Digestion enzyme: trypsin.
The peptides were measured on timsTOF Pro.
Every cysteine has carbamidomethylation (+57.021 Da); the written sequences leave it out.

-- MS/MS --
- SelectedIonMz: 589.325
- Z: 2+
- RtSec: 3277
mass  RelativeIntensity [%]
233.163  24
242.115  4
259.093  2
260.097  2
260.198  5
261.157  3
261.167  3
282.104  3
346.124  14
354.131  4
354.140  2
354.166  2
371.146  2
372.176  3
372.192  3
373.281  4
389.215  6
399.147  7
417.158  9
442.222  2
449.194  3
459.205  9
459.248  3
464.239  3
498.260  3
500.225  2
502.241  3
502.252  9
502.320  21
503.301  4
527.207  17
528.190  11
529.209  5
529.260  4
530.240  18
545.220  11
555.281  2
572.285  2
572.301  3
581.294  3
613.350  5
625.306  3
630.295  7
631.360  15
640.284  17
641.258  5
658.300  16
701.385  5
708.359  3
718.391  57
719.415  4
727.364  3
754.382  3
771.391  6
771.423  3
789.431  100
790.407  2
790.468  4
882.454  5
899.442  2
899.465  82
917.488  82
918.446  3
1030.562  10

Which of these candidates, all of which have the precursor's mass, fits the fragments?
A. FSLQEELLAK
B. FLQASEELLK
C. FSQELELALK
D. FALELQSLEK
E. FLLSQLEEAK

FLQASEELLK, choice B. Per candidate, the matched b and y ions number 1 for A, 12 for B, 3 for C, 1 for D and 4 for E.

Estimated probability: 0.99
Peak annotations: 260.198 = y2 | 373.281 = y3 | 502.320 = y4 | 631.360 = y5 | 718.391 = y6 | 789.431 = y7 | 917.488 = y8 | 459.248 = y8^2 | 1030.562 = y9 | 261.157 = b2 | 389.215 = b3 | 918.446 = b8 | 613.350 = y5-H2O | 771.423 = y7-H2O | 899.465 = y8-H2O | 372.192 = b3-NH3 | 233.163 = a2 | 259.093 = internal EE | 346.124 = internal SEE | 372.176 = internal EEL | 417.158 = internal ASEE | 459.205 = internal SEEL